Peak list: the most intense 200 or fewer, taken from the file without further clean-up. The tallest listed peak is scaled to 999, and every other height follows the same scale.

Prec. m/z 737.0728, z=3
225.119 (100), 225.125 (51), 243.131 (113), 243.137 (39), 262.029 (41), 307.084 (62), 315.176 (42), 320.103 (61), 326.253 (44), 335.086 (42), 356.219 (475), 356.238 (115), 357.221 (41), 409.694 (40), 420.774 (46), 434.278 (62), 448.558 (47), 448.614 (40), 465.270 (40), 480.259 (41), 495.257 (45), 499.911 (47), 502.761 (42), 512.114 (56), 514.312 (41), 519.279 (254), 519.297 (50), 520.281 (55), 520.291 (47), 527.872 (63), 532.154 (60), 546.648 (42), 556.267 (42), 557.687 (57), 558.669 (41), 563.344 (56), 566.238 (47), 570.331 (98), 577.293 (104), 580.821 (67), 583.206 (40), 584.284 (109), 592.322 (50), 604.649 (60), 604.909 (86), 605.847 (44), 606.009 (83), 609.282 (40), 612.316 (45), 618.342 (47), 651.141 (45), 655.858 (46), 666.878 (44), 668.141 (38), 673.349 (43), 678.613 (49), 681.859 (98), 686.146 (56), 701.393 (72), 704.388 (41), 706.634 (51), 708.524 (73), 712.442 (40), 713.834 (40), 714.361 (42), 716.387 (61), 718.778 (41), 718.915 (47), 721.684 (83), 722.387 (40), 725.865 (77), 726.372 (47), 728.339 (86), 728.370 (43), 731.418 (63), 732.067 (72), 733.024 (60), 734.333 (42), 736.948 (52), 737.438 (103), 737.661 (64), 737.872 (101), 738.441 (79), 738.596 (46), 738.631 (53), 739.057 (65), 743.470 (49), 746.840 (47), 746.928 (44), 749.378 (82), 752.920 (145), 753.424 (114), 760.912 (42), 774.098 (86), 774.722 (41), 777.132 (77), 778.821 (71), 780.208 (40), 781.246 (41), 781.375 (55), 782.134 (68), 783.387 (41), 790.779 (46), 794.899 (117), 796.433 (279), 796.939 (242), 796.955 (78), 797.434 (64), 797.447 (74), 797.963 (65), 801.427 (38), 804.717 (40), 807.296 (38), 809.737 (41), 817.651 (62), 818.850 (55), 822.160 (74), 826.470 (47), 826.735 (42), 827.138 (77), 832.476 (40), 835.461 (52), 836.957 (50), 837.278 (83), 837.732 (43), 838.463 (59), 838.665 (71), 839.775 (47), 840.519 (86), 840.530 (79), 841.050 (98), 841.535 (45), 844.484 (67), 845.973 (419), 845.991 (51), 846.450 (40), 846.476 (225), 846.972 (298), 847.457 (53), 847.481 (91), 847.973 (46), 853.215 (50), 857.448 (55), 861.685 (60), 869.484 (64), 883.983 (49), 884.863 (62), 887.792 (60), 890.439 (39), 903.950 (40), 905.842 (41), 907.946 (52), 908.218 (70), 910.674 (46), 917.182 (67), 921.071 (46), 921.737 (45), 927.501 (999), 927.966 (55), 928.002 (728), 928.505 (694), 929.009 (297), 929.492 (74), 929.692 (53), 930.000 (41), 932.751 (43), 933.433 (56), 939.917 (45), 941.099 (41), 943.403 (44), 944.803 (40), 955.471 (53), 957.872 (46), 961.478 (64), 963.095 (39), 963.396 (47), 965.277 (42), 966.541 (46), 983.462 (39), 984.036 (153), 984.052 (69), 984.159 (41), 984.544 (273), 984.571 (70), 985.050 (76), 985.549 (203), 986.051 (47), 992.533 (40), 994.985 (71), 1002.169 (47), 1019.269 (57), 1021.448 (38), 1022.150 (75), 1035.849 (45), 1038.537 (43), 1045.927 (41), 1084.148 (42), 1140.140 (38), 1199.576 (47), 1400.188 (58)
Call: [Acetyl]-SILYVSPHPDAFPSLRALIA, 90%
PTMs: acetylation on the N-terminus
Formula: C104H161N25O28
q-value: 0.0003
Protein: Valine--tRNA ligase (Vars1, Q9Z1Q9)
Residues: 2-21
Organism: Mus musculus
Measured neutral mass: 2208.197 Da
Ions assigned: 225.125 -> b2-H2O | 243.131 -> b2 | 356.219 -> b3 | 357.221 -> b3 M+1 | 420.774 -> y8 2+ | 519.279 -> b4 | 520.281 -> b4 M+1 | 618.342 -> b5 | 704.388 -> y13 2+ | 743.470 -> y7 | 752.920 -> y14 2+ | 753.424 -> y14 2+ M+1 | 796.433 -> y15 2+ | 796.939 -> y15 2+ M+1 | 797.434 -> y15 2+ M+2 | 797.447 -> y15 2+ M+2 | 836.957 -> y16-H2O 2+ | 840.530 -> y8 | 841.535 -> y8 M+1 | 845.973 -> y16 2+ | 846.476 -> y16 2+ M+1 | 846.972 -> y16 2+ M+2 | 847.481 -> y16 2+ M+3 | 927.501 -> y17 2+ | 928.002 -> y17 2+ M+1 | 928.505 -> y17 2+ M+2 | 929.009 -> y17 2+ M+3 | 984.036 -> y18 2+ | 984.544 -> y18 2+ M+1 | 985.050 -> y18 2+ M+2

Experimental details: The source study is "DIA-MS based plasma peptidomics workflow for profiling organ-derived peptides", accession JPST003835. Sample source (organism): Mus musculus. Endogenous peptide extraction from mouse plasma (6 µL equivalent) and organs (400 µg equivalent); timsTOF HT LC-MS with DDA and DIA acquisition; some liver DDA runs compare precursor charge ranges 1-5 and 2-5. Recorded for this sample: material: pancreas; extract: endogenous peptide extract. Take into account that no protease digestion was applied to these peptides. Instrument used: timsTOF HT.